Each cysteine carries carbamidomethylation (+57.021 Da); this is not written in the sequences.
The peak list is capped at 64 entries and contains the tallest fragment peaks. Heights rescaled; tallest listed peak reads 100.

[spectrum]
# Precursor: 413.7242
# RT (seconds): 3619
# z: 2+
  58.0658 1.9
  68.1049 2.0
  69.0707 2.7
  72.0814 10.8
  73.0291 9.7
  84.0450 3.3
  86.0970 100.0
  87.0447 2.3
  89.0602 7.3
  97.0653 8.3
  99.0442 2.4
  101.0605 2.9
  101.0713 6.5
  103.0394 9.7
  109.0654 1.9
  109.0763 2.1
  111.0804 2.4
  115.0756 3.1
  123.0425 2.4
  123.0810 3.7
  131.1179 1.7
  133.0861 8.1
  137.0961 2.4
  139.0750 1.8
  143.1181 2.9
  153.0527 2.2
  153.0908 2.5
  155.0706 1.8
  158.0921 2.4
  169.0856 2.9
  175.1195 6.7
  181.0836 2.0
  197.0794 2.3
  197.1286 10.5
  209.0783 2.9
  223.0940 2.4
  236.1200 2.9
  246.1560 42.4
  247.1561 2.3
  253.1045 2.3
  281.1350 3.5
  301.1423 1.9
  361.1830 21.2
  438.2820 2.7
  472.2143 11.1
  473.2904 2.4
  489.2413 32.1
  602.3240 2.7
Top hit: [Gln->pyro-Glu]-QLIQDAR, confident, 99%
Modifications: cyclisation to pyroglutamate on the N-terminus; Theoretical neutral mass: 825.4345 Da; Bonds covered: 5 of 6; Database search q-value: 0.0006; Neutral mass: 825.434 Da; Order not fixed by the main ion series: Q1-L2
Identified fragments: 84.0450 (a1) | 86.0970 (Imm-L/I) | 101.0713 (Imm-Q) | 158.0921 (y1-NH3) | 175.1195 (y1) | 197.1286 (a2) | 236.1200 (y4-H2O++) | 246.1560 (y2) | 361.1830 (y3) | 472.2143 (y4-NH3) | 489.2413 (y4) | 602.3240 (y5)

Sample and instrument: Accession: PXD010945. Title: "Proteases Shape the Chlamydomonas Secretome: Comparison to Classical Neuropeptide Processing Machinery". Sample: Chlamydomonas reinhardtii. Experimental condition: material: soluble secretome of mating gametes; extract: SDS-PAGE gel slice, tryptic digest. The digestion used trypsin. Measured on Orbitrap Fusion.